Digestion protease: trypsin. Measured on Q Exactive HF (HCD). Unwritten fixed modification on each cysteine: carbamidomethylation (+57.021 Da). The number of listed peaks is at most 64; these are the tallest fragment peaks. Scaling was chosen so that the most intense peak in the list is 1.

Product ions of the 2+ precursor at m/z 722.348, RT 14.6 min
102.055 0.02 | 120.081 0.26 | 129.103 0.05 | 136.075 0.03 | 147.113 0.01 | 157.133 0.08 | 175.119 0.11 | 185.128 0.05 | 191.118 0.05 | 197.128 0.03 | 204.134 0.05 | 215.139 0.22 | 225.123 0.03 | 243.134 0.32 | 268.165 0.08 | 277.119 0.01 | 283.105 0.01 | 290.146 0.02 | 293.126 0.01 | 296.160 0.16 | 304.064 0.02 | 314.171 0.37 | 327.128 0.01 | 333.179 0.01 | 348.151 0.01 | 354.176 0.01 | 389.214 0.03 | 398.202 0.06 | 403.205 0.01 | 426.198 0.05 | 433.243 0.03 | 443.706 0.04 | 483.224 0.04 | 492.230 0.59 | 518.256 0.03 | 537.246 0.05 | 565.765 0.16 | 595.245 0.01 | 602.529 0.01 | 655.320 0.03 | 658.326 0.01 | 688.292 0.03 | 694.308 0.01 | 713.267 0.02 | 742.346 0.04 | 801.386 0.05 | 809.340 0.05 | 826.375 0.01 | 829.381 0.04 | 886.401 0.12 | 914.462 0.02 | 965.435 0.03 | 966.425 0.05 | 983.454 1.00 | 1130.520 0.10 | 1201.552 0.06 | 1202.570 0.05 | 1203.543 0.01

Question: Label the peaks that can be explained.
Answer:
* 175.119 = y1 +R
* 290.146 = y2 +D
* 389.214 = y3 +V
* 518.256 = y4 +E
* 655.320 = y5 +H
* 742.346 = y6 +S
* 829.381 = y7 +S
* 886.401 = y8 +G
* 443.706 = y8^2
* 983.454 = y9 +P
* 492.230 = y9^2
* 1130.520 = y10 +F
* 565.765 = y10^2
* 1201.552 = y11 +A
* 243.134 = b2 +EL
* 314.171 = b3 +A
* 965.435 = y9-H2O
* 966.425 = y9-NH3
* 483.224 = y9-H2O^2
* 225.123 = b2-H2O
* 296.160 = b3-H2O
* 102.055 = a1
* 215.139 = a2
* 157.133 = LA-CO internal
* 185.128 = LA internal
* 595.245 = PGSSHE internal
* 120.081 = immonium F

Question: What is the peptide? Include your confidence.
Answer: ELAFPGSSHEVDR
Probability correct: 99%

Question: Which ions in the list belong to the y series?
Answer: y1, y2, y3, y4, y5, y6, y7, y8, y9, y10 and y11.

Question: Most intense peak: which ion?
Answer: The peak at m/z 983.454 belongs to y9, i.e. the last 9 residues (PGSSHEVDR), charge 1+.

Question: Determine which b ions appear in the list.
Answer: b2 and b3.

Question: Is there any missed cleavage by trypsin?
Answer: No missed sites.